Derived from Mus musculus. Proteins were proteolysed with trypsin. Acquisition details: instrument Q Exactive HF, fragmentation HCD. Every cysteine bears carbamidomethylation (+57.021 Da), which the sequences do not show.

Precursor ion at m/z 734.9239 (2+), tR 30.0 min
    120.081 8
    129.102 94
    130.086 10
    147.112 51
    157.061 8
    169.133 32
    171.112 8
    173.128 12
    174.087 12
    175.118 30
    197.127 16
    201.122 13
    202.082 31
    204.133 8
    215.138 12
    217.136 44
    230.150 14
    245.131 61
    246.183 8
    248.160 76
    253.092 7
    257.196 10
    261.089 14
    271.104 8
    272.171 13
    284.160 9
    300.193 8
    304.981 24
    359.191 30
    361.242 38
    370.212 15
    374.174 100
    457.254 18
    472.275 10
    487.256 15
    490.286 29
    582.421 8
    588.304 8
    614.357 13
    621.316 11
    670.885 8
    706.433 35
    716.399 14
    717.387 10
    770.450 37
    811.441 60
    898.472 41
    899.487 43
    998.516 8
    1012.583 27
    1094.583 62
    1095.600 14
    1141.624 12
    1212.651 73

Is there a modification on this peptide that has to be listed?
None to report.

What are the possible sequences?
KKAELEGVAVTAPR 0.99

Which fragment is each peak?
175.12 y(1) +R
272.17 y(2) +P
614.36 y(6)
770.45 y(8) +GV
899.49 y(9) +E
1012.58 y(10) +L
1141.62 y(11) +E
1212.65 y(12) +A
670.89 y(13)²⁺ +K
257.20 b(2) +KK

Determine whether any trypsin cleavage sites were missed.
Cleavage did not occur after K1 and K2; the total is 2.

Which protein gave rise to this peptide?
Coiled-coil domain-containing protein 9 (Ccdc9, Q8VC31), residues 43 to 56.